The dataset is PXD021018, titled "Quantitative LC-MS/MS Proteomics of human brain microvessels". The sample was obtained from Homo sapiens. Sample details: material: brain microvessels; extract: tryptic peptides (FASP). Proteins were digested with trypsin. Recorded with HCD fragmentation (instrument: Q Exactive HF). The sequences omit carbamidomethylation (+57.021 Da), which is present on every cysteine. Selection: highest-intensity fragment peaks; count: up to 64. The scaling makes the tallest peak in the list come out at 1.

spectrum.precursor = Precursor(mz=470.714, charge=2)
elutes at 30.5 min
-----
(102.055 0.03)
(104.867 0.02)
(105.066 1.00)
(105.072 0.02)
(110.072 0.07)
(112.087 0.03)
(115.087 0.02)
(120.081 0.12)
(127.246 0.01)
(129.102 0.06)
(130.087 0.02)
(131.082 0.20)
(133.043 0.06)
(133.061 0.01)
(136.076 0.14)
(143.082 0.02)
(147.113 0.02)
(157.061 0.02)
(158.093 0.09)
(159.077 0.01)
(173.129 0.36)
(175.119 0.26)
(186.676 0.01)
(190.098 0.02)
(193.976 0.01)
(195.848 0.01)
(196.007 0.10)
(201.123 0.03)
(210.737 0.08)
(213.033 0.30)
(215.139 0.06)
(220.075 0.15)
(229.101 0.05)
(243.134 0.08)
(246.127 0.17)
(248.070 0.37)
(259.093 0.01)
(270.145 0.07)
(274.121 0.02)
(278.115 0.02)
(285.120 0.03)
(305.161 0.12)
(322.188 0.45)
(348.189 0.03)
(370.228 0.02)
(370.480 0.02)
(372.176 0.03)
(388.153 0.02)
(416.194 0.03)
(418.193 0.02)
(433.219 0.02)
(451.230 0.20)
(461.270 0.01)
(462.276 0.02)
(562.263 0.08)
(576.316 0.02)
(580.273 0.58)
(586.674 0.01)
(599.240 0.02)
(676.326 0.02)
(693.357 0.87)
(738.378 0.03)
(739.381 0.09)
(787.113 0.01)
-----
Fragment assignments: y1 +R 175.119, y2 +F 322.188, y3 +E 451.230, y4 +E 580.273, y5 +L 693.357, b2 +SC 248.070, y1-NH3 158.093, y2-NH3 305.161, y3-H2O 433.219, y4-H2O 562.263, y5-NH3 676.326, y6-H2O^2+ 418.193, a2 220.075, internal LE-CO 215.139, internal LE 243.134, internal CL-CO 246.127, internal EE 259.093, internal CL 274.121, internal LEE 372.176, immonium E 102.055, immonium R-NH3 112.087, immonium F 120.081, immonium C(cam) 133.043
First choice: SCLEEFR - high
PTMs: only the fixed ones | Matched intensity: 56% | Cleavages seen: 5 of 6 | Termini: one end was not made by the enzyme | Order taken from the database: S1-C2